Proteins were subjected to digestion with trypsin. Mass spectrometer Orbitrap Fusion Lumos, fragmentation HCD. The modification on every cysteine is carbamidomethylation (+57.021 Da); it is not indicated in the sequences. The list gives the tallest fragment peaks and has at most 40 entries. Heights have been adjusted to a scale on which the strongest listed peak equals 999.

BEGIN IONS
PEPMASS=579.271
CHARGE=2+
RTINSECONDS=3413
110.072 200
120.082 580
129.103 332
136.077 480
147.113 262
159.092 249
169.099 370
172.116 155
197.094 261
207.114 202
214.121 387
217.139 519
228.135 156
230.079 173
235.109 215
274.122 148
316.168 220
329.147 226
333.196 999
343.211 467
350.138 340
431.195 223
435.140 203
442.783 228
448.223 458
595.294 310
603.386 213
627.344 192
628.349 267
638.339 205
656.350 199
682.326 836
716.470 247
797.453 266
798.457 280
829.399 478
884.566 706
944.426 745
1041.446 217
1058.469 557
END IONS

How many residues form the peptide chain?
Number of residues: 9.

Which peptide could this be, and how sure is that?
{"VNDFSFDWK": 0.99}

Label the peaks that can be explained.
| m/z | ion |
|---|---|
| 147.11 | y1 |
| 333.20 | y2 |
| 448.22 | y3 |
| 595.29 | y4 |
| 682.33 | y5 |
| 829.40 | y6 |
| 944.43 | y7 |
| 1058.47 | y8 |
| 214.12 | b2 |
| 329.15 | b3 |
| 129.10 | y1-H2O |
| 316.17 | y2-NH3 |
| 431.20 | y3-NH3 |
| 1041.45 | y8-NH3 |
| 197.09 | b2-NH3 |
| 207.11 | internal FS-CO |
| 230.08 | internal ND |
| 235.11 | internal FS |
| 350.14 | internal DFS |
| 120.08 | imm F |
| 159.09 | imm W |

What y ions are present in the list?
y1, y2, y3, y4, y5, y6, y7 and y8.

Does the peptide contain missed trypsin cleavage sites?
Missed cleavages: none.

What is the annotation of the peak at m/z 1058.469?
m/z 1058.469 represents y8, namely the last 8 residues (NDFSFDWK), charge 1+.